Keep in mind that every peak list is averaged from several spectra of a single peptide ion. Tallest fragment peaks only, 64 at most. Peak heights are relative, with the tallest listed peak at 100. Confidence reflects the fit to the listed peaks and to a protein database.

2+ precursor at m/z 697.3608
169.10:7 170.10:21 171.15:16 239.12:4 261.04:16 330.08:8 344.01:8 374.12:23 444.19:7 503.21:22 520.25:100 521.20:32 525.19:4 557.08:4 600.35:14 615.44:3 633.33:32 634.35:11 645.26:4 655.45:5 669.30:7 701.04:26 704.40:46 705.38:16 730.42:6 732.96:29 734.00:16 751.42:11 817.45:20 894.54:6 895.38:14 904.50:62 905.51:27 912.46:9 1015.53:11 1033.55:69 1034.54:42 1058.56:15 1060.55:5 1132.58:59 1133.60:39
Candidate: NM(ox)VESLAIPTFR
Confidence: 99%
Formula: C61H100N16O19S
Matched intensity: 68%
Bonds covered: 7 of 11
Stretches of unproven order: N1-M2, P9-R12
Labelled peaks:
| m/z | ion |
|---|---|
| 344.01 | b3-NH3 |
| 503.21 | y4-NH3 |
| 520.25 | y4 |
| 521.20 | y4+i |
| 615.44 | y5-H2O |
| 633.33 | y5 |
| 634.35 | y5+i |
| 704.40 | y6 |
| 705.38 | y6+i |
| 817.45 | y7 |
| 904.50 | y8 |
| 905.51 | y8+i |
| 1015.53 | y9-H2O |
| 1033.55 | y9 |
| 1034.54 | y9+i |
| 1132.58 | y10 |
| 1133.60 | y10+i |

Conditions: Sample from Zea mays. Precursor fragmentation: HCD. Fragments were measured at unit resolution, so match them within 0.5 m/z.